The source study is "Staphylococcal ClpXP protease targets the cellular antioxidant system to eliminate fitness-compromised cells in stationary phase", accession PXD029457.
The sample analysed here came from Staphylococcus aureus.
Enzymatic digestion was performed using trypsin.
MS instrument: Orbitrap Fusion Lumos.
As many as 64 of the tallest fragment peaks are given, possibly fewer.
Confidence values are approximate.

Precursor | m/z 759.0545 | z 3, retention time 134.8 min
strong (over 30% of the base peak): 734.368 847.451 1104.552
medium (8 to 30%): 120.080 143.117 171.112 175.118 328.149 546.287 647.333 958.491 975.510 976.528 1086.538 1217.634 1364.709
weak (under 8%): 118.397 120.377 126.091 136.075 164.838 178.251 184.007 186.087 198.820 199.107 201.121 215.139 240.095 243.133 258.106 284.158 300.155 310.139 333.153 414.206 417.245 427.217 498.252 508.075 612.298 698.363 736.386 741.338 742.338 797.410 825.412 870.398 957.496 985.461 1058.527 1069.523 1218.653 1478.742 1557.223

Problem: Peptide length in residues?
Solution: 20 residues.

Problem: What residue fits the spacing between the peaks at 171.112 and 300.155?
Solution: The separation is 129.043, consistent with glutamate (E) at residue mass 129.043.

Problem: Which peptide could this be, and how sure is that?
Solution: GLEPTEVANFLEQLSTEIER (confidence 99%)

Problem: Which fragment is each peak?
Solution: {"120.08": "imm(F)", "143.12": "a2", "171.11": "b2", "175.12": "y1", "186.09": "int. AN", "199.11": "int. PT", "201.12": "int. LS", "215.14": "int. LE-CO", "240.10": "int. EQ-H2O", "243.13": "int. LE", "258.11": "int. EQ", "300.16": "b3", "310.14": "int. EPT-H2O", "328.15": "int. EPT", "333.15": "int. ANF", "417.25": "y3", "427.22": "int. PTEV", "498.25": "b5", "546.29": "y4", "612.30": "int. PTEVAN", "647.33": "y5", "734.37": "y6", "797.41": "b8", "847.45": "y7", "957.50": "y8-H2O", "958.49": "y8-NH3", "975.51": "y8", "1058.53": "b10", "1086.54": "y9-H2O", "1104.55": "y9", "1217.63": "y10", "1364.71": "y11", "1478.74": "y12"}

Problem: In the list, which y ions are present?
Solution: y1, y3, y4, y5, y6, y7, y8, y9, y10, y11 and y12.

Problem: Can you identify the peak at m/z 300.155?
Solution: Ion: b3. m/z: 300.155. Corresponds to the first 3 residues (GLE), charge 1+.

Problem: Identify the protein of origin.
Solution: Cell division protein DivIVA (TMSFP482_10780, A0A5S9I3V9), residues 19 to 38 (shared; other genes: 4).